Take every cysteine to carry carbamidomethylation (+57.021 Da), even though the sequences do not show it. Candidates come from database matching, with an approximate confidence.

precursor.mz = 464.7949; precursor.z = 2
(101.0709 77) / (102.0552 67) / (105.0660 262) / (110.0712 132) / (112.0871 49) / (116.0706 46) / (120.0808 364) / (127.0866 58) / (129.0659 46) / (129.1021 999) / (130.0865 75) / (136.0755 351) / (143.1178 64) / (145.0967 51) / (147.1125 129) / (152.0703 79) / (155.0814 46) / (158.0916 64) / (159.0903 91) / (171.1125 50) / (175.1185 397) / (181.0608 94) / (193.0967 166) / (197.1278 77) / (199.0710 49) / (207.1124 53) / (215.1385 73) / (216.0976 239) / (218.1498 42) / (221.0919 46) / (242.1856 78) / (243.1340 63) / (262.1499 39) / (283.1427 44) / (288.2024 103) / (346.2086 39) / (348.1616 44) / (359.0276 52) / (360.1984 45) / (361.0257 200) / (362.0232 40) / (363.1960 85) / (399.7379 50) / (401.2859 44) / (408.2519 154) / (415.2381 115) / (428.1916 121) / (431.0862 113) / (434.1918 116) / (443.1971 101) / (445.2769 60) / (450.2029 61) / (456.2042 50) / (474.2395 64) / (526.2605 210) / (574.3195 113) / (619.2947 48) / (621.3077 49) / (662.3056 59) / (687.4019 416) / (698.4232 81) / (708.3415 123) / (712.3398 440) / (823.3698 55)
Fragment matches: y1 = 147.1125; y2 = 218.1498; y3 = 346.2086; y4 = 445.2769; y5 = 574.3195; y6 = 687.4019; y7^2 = 408.2519; b2 = 242.1856; y1-H2O = 129.1021; y1-NH3 = 130.0865; y7-NH3^2 = 399.7379; immonium Q = 101.0709; immonium E = 102.0552
Peptide: LKLEVQAK 90%
PTMs: none
Molecular formula: C42H77N11O12
Theoretical neutral mass: 927.5753 Da
Mass error: -0.1 ppm
Cleavages seen: 7 of 7
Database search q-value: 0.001
Protein: glycine--tRNA ligase (AXG93_2852s1130, A0A176WKK4)
Position in protein: 52-59
Precursor neutral mass: 927.575 Da

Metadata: Material from Marchantia polymorpha was analysed. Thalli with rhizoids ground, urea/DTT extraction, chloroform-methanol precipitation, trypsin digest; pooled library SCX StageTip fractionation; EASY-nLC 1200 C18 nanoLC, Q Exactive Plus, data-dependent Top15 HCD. Experimental condition: run type: fraction series; material: thallus with rhizoids; pooled conditions: Tak-1, Tak-2, Mpfer-1, Mpmri-1; extract: strong cation exchange fractionation; fraction: SCX fraction 8. Protein digestion was performed with trypsin. Precursors were fragmented using HCD; instrument: Q Exactive Plus.